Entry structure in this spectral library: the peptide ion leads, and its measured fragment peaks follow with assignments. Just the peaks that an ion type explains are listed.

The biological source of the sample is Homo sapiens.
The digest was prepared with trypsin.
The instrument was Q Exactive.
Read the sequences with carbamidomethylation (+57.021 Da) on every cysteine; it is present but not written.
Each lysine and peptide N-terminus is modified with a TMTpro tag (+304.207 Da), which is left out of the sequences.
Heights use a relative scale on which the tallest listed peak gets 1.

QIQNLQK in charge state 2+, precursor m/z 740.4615
305.213: I = 0.307 = tag ion;
405.275: I = 0.148 = a1;
451.319: I = 1.000 = y1;
518.360: I = 0.166 = a2;
546.357: I = 0.669 = b2;
562.351: I = 0.184 = y2-NH3;
579.379: I = 0.602 = y2;
674.415: I = 0.456 = b3;
692.460: I = 0.281 = y3;
788.457: I = 0.616 = b4;
806.505: I = 0.713 = y4;
901.542: I = 0.591 = b5;
934.565: I = 0.567 = y5;
1029.602: I = 0.739 = b6;
1047.648: I = 0.767 = y6
Estimated probability: 0.99